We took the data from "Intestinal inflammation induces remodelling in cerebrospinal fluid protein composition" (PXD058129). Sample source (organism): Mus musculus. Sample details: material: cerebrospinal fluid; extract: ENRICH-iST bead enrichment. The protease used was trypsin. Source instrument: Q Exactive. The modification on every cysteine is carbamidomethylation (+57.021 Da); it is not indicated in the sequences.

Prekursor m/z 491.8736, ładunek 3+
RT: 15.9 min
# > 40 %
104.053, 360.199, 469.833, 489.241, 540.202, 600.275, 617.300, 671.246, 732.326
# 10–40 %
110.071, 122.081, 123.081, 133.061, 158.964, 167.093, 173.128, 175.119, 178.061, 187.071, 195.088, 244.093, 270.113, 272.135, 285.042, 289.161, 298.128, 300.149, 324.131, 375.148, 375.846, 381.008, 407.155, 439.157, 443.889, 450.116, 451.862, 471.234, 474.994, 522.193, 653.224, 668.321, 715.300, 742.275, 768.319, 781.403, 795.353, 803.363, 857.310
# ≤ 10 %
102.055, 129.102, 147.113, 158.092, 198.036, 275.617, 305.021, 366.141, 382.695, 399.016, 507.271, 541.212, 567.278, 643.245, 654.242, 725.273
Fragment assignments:
- 175.119: y1 +R
- 289.161: y2 +N
- 360.199: y3 +A
- 489.241: y4 +E
- 617.300: y5 +Q
- 732.326: y6 +D
- 803.363: y7 +A
- 195.088: b2 +GH
- 324.131: b3 +E
- 439.157: b4 +D
- 540.202: b5 +T
- 671.246: b6 +M
- 742.275: b7 +A
- 857.310: b8 +D
- 158.092: y1-NH3
- 272.135: y2-NH3
- 471.234: y4-H2O
- 600.275: y5-NH3
- 300.149: y5-H2O++
- 715.300: y6-NH3
- 522.193: b5-H2O
- 167.093: a2
- 187.071: internal AD
- 244.093: internal DQ
- 102.055: imm(E)
- 104.053: imm(M)
- 110.071: imm(H)
Peptide candidates:
  GHEDTMADQEANR, firm
PTMs: none
Chemical formula: C56H88N20O25S
Calculated mass: 1472.5950 Da
Explained intensity: 63%
Bond coverage: 11 of 12
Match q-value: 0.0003
Protein match: Serum amyloid A-2 protein (Saa2, P05367)
Position in protein: 90-102
Organism: Mus musculus
Neutral mass: 1472.599 Da